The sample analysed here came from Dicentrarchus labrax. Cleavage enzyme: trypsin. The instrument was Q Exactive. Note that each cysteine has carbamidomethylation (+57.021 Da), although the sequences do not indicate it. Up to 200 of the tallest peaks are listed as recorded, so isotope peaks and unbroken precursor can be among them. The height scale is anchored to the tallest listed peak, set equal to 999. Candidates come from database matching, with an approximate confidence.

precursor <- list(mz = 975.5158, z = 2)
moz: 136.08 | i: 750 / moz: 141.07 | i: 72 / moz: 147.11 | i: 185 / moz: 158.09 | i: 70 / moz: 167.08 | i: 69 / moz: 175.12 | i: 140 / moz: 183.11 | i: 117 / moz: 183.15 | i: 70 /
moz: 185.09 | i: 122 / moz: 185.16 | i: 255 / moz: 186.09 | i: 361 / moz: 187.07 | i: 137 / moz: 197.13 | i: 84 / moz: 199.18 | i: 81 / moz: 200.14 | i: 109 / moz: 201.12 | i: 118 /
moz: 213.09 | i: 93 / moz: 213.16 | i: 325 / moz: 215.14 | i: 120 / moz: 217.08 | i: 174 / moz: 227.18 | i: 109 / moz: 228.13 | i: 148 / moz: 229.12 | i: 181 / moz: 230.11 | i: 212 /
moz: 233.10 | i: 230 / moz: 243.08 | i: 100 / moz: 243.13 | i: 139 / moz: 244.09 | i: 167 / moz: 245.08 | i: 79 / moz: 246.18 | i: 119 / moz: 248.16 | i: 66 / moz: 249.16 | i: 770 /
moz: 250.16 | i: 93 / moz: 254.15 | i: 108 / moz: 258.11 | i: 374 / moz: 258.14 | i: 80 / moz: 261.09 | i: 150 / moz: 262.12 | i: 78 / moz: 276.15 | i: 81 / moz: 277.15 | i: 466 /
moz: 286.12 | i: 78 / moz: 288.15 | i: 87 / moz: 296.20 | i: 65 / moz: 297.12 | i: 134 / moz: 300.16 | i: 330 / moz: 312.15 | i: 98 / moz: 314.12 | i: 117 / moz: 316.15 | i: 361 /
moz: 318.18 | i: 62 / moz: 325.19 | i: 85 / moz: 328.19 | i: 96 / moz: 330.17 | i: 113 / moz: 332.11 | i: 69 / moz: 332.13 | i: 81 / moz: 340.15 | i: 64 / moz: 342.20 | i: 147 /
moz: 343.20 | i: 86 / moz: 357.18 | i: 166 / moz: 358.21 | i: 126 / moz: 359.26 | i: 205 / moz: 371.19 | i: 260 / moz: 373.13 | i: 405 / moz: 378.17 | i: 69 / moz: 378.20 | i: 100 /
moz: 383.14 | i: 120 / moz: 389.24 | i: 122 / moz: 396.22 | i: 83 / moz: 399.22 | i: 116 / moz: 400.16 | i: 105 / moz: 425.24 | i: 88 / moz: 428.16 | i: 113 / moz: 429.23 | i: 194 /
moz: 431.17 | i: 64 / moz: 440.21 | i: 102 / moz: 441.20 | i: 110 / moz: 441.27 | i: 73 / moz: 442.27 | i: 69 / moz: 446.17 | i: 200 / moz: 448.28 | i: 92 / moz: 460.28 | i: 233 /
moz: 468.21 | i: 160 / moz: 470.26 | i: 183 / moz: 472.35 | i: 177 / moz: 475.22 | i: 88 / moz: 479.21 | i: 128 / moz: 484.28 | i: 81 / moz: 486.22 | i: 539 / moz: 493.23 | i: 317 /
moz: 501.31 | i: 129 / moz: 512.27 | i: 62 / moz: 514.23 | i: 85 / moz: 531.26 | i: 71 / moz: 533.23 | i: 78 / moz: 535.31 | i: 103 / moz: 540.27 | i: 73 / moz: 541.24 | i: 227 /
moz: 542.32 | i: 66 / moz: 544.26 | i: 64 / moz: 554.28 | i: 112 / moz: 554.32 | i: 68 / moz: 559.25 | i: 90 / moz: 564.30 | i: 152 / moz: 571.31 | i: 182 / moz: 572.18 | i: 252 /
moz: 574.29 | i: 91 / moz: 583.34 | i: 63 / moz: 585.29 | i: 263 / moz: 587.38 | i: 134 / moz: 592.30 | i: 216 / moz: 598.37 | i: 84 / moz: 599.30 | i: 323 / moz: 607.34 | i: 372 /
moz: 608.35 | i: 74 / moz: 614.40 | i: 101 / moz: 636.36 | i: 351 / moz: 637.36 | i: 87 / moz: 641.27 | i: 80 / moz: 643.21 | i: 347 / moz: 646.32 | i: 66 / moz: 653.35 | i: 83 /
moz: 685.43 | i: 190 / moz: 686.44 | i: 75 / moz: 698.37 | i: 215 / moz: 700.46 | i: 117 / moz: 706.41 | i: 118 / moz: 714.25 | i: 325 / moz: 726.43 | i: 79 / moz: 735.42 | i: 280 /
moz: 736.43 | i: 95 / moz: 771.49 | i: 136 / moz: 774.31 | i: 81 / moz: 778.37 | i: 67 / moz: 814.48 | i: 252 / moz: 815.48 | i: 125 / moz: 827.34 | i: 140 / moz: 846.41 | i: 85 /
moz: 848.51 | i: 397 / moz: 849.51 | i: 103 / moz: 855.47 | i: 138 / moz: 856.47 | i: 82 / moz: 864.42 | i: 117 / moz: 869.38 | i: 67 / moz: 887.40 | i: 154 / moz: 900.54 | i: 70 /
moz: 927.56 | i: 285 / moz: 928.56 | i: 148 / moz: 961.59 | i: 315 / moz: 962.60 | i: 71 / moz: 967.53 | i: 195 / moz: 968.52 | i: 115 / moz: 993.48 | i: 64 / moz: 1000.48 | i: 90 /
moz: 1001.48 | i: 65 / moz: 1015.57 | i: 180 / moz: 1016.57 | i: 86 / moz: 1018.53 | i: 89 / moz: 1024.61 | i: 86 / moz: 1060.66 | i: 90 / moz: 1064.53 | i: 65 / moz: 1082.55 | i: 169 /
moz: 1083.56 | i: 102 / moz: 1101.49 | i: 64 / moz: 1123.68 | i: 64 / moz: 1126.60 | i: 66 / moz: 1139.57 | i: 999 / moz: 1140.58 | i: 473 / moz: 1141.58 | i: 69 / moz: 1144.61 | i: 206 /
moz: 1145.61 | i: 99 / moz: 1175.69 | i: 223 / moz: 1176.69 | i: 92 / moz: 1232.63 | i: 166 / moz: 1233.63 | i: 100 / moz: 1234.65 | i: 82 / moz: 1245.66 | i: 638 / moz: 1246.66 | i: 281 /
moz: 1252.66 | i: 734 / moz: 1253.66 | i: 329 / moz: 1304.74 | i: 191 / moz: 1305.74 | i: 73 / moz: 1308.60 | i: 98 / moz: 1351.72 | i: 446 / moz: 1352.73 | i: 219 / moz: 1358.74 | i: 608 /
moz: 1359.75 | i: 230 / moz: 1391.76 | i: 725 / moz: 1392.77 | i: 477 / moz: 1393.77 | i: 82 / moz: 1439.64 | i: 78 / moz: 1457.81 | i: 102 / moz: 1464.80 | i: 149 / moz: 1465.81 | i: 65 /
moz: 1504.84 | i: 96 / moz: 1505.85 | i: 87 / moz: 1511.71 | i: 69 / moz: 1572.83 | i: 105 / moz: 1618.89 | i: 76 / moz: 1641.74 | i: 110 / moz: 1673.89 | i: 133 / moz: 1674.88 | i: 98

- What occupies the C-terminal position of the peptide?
  That is lysine (K).

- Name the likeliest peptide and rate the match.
  #1 YITDVLTEDEALDILVK (very strong)

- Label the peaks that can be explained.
  147.11 y1 | 246.18 y2 | 359.26 y3 | 472.35 y4 | 587.38 y5 | 700.46 y6 | 771.49 y7 | 900.54 y8 | 1015.57 y9 | 1144.61 y10 | 1245.66 y11 | 1358.74 y12 | 1457.81 y13 | 1572.83 y14 | 1673.89 y15 | 277.15 b2 | 378.20 b3 | 493.23 b4 | 592.30 b5 | 1126.60 y10-H2O | 475.22 b4-H2O | 574.29 b5-H2O | 249.16 a2 | 564.30 a5 | 300.16 internal ALD | 312.15 internal ITD-H2O | 316.15 internal TDV | 328.19 internal DVL | 330.17 internal ITD | 342.20 internal LDI | 429.23 internal ITDV | 441.27 internal DILV | 136.08 Y immonium | 250.16 a2 13C | 1016.57 y9 13C | 1145.61 y10 13C | 1246.66 y11 13C | 1359.75 y12 13C | 1674.88 y15 13C

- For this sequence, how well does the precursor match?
  From the calculated m/z, 975.5195, an error of -3.8 ppm follows.

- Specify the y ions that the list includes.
  y1, y2, y3, y4, y5, y6, y7, y8, y9, y10, y11, y12, y13, y14 and y15.

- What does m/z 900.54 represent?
  m/z 900.54: y8, the last 8 residues (EALDILVK), charge 1+.